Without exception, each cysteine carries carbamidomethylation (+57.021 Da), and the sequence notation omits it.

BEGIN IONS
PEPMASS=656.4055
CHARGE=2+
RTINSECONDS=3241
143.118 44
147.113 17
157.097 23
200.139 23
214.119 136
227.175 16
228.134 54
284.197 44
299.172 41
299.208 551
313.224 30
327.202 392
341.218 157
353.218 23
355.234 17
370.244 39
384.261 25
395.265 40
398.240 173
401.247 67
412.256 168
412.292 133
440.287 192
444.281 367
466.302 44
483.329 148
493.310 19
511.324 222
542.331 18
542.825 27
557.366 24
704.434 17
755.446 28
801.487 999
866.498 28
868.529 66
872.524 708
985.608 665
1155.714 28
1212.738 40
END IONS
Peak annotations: 147.113 y1, 157.097 b2, 214.119 b3, 227.175 internal II, 228.134 internal GGI, 284.197 internal GII, 299.208 a4, 327.202 b4, 341.218 internal GGII, 355.234 internal GIIA, 395.265 internal IIAP, 401.247 y7++, 412.292 a5, 440.287 b5, 444.281 y4, 483.329 a6, 493.310 y9++, 511.324 b6, 557.366 y5, 704.434 y6, 755.446 b8, 801.487 y7, 868.529 b9, 872.524 y8, 985.608 y9, 1155.714 y11, 1212.738 y12
Candidate peptides:
#1 VGGIIAPFIPSLK (prob. 99%)
Precursor mass error: +0.2 ppm
Intensity explained: 88%
Bonds covered: 10 of 12
Neutral mass: 1310.796 Da
Stretches of unproven order: P10-L12

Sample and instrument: Sample conditions: run type: standard. The peptide ions were fragmented by HCD. Material: synthetic peptides.